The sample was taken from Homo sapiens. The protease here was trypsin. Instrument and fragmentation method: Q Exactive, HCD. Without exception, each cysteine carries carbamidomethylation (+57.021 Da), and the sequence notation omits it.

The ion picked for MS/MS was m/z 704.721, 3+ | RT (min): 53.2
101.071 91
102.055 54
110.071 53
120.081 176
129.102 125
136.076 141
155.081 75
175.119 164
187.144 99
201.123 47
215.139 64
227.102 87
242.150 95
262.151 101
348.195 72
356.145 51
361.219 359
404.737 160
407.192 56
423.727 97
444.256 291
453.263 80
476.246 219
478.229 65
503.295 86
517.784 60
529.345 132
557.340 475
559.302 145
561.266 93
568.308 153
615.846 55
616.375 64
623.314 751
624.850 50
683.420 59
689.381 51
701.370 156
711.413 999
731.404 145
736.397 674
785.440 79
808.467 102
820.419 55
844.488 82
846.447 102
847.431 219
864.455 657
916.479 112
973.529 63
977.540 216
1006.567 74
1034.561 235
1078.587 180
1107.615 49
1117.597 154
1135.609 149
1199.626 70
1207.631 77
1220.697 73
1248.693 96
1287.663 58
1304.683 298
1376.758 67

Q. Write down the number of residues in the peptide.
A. It contains 19 residues.

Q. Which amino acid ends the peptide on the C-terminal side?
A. R, that is, arginine.

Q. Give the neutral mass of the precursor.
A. 2111.141 Da, i.e. (m/z − 1.00728) × 3.

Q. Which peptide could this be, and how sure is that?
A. SSIRIPGPPETLQIFDVSR
P(correct): 99%

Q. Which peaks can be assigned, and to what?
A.
- y1, 175.119
- y2, 262.151
- y3, 361.219
- y4, 476.246
- y5, 623.314
- y6, 736.397
- y7, 864.455
- y8, 977.540
- y9, 1078.587
- y10, 1207.631
- y11, 1304.683
- y12++, 701.370
- b4, 444.256
- b5, 557.340
- b7, 711.413
- b8, 808.467
- b8++, 404.737
- b9++, 453.263
- b10, 1034.561
- b10++, 517.784
- b11, 1135.609
- b11++, 568.308
- b12, 1248.693
- b12++, 624.850
- b13, 1376.758
- y7-H2O, 846.447
- y7-NH3, 847.431
- y7-H2O++, 423.727
- y11-NH3, 1287.663
- b11-H2O, 1117.597
- b11-H2O++, 559.302
- b12-H2O++, 615.846
- a5, 529.345
- a7, 683.420
- a10, 1006.567
- a11, 1107.615
- a12, 1220.697
- int PG, 155.081
- int TL-CO, 187.144
- int SI, 201.123
- int TL, 215.139
- int PE, 227.102
- int LQ, 242.150
- int PGPPE, 478.229
- imm Q, 101.071
- imm E, 102.055
- imm F, 120.081

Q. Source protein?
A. Titin (TTN, Q8WZ42), residues 30854 to 30872.